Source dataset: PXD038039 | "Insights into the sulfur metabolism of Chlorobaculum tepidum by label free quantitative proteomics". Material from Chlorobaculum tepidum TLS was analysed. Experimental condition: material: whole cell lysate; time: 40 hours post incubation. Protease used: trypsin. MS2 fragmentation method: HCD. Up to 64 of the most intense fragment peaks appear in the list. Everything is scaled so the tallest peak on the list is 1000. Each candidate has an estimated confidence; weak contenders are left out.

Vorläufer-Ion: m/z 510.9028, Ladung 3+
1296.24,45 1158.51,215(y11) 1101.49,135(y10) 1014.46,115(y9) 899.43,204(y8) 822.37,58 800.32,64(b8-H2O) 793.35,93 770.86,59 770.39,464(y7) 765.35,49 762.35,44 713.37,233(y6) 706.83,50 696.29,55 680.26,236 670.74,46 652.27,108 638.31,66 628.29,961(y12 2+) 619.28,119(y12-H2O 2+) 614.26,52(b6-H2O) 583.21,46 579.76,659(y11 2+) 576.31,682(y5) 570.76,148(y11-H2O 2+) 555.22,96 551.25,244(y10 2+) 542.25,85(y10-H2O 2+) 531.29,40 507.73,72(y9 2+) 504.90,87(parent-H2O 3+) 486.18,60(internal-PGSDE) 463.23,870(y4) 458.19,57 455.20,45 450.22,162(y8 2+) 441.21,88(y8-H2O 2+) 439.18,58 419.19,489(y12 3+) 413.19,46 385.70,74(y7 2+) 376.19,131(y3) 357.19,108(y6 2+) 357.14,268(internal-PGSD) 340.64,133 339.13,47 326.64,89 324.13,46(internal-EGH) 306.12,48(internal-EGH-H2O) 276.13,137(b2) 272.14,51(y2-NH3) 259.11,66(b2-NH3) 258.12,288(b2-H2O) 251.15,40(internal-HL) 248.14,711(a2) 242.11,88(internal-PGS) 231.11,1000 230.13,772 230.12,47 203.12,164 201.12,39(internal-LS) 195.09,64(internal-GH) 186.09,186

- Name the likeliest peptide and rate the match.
  1) QFPGSDEGHLSSNR (confidence 99%)